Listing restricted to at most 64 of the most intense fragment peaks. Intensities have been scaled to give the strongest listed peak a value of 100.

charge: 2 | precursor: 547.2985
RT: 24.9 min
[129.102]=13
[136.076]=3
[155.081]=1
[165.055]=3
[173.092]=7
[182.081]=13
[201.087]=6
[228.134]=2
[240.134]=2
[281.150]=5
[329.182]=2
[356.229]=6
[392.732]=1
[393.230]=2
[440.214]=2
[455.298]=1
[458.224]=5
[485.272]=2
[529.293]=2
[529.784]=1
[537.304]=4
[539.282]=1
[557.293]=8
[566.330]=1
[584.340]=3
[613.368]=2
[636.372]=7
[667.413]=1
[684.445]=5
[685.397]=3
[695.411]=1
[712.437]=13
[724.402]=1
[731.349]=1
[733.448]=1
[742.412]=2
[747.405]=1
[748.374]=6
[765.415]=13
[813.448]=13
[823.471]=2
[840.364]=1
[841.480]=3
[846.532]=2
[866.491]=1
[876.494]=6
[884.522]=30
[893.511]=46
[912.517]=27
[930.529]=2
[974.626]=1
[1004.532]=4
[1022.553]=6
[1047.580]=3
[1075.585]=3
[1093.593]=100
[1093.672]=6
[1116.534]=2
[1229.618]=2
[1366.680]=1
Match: AEKEVKGAVY
Confidence: firm, 99%
Calculated monoisotopic mass: 1092.5815 Da; Error: +0.8 ppm; Matched intensity: 74%; Bonds covered: 8 of 9; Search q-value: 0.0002; Precursor neutral mass: 1092.582 Da; Residues the ladder does not order: K6-G7
Matched peaks: 182.081 -> y1 | 281.150 -> y2 | 537.304 -> y5 | 636.372 -> y6 | 765.415 -> y7 | 893.511 -> y8 | 1022.553 -> y9 | 201.087 -> b2 | 329.182 -> b3 | 458.224 -> b4 | 557.293 -> b5 | 742.412 -> b7 | 813.448 -> b8 | 912.517 -> b9 | 747.405 -> y7-H2O | 440.214 -> b4-H2O | 539.282 -> b5-H2O | 724.402 -> b7-H2O | 173.092 -> a2 | 884.522 -> a9 | 1093.593 -> parent | 228.134 -> int(GAV) | 356.229 -> int(VKGA) | 136.076 -> imm. Y

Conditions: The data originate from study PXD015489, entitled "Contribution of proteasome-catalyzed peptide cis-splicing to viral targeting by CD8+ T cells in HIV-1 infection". Taxon: Homo sapiens. Conditions of this sample: strain: C8166; material: T cell line cells; treatment: uninfected; extract: HLA class I-bound peptides (W6/32 immunoprecipitation). The experiment did not involve protease digestion of the sample. Acquisition was done on Orbitrap Fusion Lumos.